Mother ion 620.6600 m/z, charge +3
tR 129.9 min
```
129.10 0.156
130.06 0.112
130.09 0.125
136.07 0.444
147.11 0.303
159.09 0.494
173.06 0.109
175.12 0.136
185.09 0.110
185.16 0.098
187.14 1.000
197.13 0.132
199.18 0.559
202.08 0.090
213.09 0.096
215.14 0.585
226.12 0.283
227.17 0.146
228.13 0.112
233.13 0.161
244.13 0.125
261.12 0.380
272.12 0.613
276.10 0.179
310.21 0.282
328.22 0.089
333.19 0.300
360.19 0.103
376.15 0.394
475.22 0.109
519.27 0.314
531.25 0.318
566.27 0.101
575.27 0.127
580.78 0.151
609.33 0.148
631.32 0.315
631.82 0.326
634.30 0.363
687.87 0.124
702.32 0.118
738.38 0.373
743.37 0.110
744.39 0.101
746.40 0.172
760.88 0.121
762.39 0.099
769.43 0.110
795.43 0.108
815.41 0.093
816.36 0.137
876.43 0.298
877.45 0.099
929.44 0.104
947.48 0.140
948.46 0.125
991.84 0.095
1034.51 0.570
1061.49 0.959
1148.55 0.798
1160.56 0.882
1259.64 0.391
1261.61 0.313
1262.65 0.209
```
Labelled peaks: 147.11 = y1 +K, 333.19 = y2 +W, 519.27 = y3 +W, 634.30 = y4 +D, 762.39 = y5 +K, 876.43 = y6 +N, 947.48 = y7 +A, 1034.51 = y8 +S, 1148.55 = y9 +N, 1261.61 = y10 +L, 631.32 = y10^2, 687.87 = y11^2 +L, 738.38 = y12^2 +T, 173.06 = b2 +GD, 272.12 = b3 +V, 129.10 = y1-18, 130.09 = y1-17, 744.39 = y5-18, 566.27 = y9-17^2, 244.13 = a3, 310.21 = int. LTL-18, 328.22 = int. LTL, 159.09 = immonium W, 631.82 = y10^2 13C
Proposed peptide: GDVLTLLNSANKDWWK
Est. probability: 99%
Mods: none; Molecular formula: C85H130N22O25; Monoisotopic mass: 1858.9577 Da; Cleavages seen: 14 of 15; From protein: SPTA (MEDL_68691, A0A8S3VPY6); Taxon: Mytilus edulis; Precursor neutral mass: 1858.958 Da
Probably mixed in: ILDPYVVGEEHYTVAR [z=3] - 175.12 = y1, 227.17 = b2, 609.33 = y5, 746.40 = y6, 1061.49 = y9, 1160.56 = y10, 1259.64 = y11

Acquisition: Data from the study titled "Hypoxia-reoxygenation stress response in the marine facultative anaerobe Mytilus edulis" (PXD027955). organism=Mytilus edulis. Sample conditions: material: digestive gland mitochondria; extract: phosphoprotein enrichment; treatment: normoxic control. Proteins were cut into peptides with trypsin. The mass spectrometer was Q Exactive.